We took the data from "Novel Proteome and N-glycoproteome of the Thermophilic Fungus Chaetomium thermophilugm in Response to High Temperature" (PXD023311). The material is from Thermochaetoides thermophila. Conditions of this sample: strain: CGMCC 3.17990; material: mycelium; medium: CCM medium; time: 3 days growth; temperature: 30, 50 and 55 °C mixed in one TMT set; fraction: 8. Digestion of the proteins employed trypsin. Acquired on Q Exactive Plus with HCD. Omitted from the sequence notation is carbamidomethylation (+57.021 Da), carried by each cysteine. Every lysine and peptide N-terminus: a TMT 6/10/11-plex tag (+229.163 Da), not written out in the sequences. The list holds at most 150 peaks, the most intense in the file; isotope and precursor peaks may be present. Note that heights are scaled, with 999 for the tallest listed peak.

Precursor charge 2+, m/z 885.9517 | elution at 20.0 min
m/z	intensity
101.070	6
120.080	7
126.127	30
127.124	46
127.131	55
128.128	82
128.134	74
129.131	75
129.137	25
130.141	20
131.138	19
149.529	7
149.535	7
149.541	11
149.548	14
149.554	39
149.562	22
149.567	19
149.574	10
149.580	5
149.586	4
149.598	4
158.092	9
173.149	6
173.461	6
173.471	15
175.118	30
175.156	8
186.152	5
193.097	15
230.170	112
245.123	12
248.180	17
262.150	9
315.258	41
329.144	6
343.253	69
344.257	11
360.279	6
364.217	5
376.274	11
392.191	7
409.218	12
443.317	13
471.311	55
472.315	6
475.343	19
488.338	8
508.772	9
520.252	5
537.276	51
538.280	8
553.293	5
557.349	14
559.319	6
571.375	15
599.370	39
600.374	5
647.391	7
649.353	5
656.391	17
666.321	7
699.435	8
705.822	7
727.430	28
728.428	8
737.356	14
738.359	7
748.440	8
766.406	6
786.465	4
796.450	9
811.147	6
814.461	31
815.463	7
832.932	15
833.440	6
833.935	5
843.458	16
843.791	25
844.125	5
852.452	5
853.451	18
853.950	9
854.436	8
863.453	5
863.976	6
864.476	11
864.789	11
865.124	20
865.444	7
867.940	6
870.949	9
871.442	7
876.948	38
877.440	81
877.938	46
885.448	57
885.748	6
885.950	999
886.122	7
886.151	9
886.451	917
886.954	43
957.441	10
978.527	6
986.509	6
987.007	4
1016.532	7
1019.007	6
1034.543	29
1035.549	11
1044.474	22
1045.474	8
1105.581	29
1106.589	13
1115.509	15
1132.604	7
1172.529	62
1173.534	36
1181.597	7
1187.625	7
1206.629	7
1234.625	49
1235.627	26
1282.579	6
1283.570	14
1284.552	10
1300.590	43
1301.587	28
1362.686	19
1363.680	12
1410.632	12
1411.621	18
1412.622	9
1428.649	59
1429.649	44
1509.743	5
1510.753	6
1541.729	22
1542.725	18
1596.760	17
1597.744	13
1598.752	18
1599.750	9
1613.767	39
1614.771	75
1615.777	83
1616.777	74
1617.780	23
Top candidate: none found